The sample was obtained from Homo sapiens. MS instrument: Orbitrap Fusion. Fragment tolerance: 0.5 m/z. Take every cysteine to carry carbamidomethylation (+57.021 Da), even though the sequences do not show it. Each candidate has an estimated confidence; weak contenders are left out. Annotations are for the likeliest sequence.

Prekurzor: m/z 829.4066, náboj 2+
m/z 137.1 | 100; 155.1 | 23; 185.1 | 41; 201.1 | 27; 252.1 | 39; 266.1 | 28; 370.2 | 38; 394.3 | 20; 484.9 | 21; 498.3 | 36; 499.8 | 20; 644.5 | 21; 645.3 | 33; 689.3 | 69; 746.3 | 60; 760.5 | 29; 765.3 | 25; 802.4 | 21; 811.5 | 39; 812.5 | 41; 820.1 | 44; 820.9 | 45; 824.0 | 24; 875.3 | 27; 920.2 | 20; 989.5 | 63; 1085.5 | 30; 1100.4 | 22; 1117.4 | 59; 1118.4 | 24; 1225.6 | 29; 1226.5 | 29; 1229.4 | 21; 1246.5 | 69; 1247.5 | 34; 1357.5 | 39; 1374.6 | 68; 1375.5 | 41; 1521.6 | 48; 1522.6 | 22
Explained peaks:
185.1,y1 +R[+10.0083]
370.2,y3 +AN
498.3,y4 +Q
645.3,y5 +F
746.3,y6 +T
875.3,y7 +E
989.5,y8 +N
1117.4,y9 +Q
1246.5,y10 +E
1374.6,y11 +Q
1521.6,y12 +F
1100.4,y9-NH3
1229.4,y10-NH3
266.1,b2-H2O
394.3,b3-H2O
765.3,b6-H2O
820.1,precursor-H2O++
1118.4,y9 isotope
1247.5,y10 isotope
1375.5,y11 isotope
1522.6,y12 isotope
Potential peptides:
#1 K[+8.0142]FQEQNETFQANR[+10.0083], firm, 99%
Intensity explained: 55%
Backbone bonds with an ion: 11 of 12
Stretches of unproven order: A11-N12